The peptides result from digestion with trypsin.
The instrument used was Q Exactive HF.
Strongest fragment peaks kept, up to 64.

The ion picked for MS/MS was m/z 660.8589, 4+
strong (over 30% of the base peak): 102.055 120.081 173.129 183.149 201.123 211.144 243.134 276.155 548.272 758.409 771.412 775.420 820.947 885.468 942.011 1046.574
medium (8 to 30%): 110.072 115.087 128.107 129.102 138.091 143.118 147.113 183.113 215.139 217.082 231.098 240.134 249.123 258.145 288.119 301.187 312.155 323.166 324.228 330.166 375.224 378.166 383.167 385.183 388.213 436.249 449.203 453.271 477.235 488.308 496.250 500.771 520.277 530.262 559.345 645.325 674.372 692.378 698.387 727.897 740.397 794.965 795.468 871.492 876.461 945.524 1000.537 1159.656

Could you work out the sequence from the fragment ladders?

With a charge of 4+, the precursor at m/z 660.8589 amounts to 2639.406 Da as a neutral molecule.

In the y series, reading runs from the C-terminus and begins at water plus a proton (19.018):
y1 147.113: +128.095 = K
y2 276.155: +129.042 = E
y3 375.224: +99.069 = V
y4 488.308: +113.084 = L/I
y5 559.345: +71.037 = A
y6 674.372: +115.027 = D
y7 775.420: +101.048 = T
y9 945.524: +170.104 = a gap consistent with A + V, or G + L/I
y10 1046.574: +101.050 = T
y11 1159.656: +113.082 = L/I
Last y ion to whole peptide (MH+): 1480.76 = a gap, left open

b series from the N-terminal end, starting value H+ (1.007):
b2 201.123: +200.116 = a gap consistent with L/I + S, or T + V
b3 330.166: +129.043 = E
b4 477.235: +147.069 = F
b5 548.272: +71.037 = A
b6 645.325: +97.053 = P
b7 758.409: +113.084 = L/I
b8 871.492: +113.083 = L/I
b9 1000.537: +129.045 = E

Joining the ladders at b 1000.537 and y 1159.656: 481.23 = a gap, left open

Combined: <gap 200.116>EFAPLLE<gap 481.23>LT<gap 170.104>TDALVEK. These steps give only the mass of each gap. Any L could be I.

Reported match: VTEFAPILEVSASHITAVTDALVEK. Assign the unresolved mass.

200.116 = VT (calculated 200.116)
481.23 = VSASH (calculated 481.228)
170.104 = AV (calculated 170.106)
Total: 2639.406 Da calculated, 2639.406 Da from the precursor.

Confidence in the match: high
Assigned peaks: E immonium = 102.055 | H immonium = 110.072 | F immonium = 120.081 | y1-H2O = 129.102 | y1 = 147.113 | a2 = 173.129 | b2-H2O = 183.113 | internal PI-CO = 183.149 | b2 = 201.123 | internal PI = 211.144 | internal IT = 215.139 | internal TD = 217.082 | internal TE = 231.098 | internal LE = 243.134 | y2-H2O = 258.145 | y2 = 276.155 | internal TDA = 288.119 | b3-H2O = 312.155 | internal PIL = 324.228 | b3 = 330.166 | y3 = 375.224 | internal TEF = 378.166 | internal SASH = 383.167 | y7²⁺ = 388.213 | internal TEFA = 449.203 | internal PILE = 453.271 | b4 = 477.235 | y4 = 488.308 | a5 = 520.277 | b5-H2O = 530.262 | b5 = 548.272 | y5 = 559.345 | b6 = 645.325 | y6 = 674.372 | y13²⁺ = 692.378 | y20³⁺ = 698.387 | y14²⁺ = 727.897 | b7-H2O = 740.397 | b7 = 758.409 | y15²⁺ = 771.412 | y7 = 775.420 | y16²⁺ = 820.947 | b8 = 871.492 | y17-H2O²⁺ = 876.461 | y17²⁺ = 885.468 | y18²⁺ = 942.011 | y9 = 945.524 | b9 = 1000.537 | y10 = 1046.574 | y11 = 1159.656